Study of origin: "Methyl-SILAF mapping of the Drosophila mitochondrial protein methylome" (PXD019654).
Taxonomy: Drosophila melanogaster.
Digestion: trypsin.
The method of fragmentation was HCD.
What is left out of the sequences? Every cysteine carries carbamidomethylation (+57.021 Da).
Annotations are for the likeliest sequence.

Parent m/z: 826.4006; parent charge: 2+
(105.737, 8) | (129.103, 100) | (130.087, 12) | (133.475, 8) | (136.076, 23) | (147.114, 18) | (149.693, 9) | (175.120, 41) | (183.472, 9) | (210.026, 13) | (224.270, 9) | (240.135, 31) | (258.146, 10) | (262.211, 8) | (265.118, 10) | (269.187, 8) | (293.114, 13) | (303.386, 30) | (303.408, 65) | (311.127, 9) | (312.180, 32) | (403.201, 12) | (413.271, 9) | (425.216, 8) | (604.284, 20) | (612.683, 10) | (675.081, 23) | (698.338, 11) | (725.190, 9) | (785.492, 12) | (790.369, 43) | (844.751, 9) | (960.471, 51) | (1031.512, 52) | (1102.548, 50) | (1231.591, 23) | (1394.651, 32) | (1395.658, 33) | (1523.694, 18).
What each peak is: {"y8": 1031.512, "y7": 960.471, "y9": 1102.548, "y5": 790.369, "y1": 175.120, "y11+i": 1395.658, "y2": 312.180, "y11": 1394.651, "b2-H2O": 240.135, "Imm-Y": 136.076, "y10": 1231.591, "y4": 604.284, "y12": 1523.694, "EY internal": 293.114, "b3-H2O": 403.201, "b2": 258.146, "EY-CO internal": 265.118}
Putative peptide: KEYEAAGIWYEHR
Match confidence: near certain, 99%
Theoretical neutral mass: 1650.7791 Da | Backbone bonds with an ion: 10 of 12 | Measured neutral mass: 1650.787 Da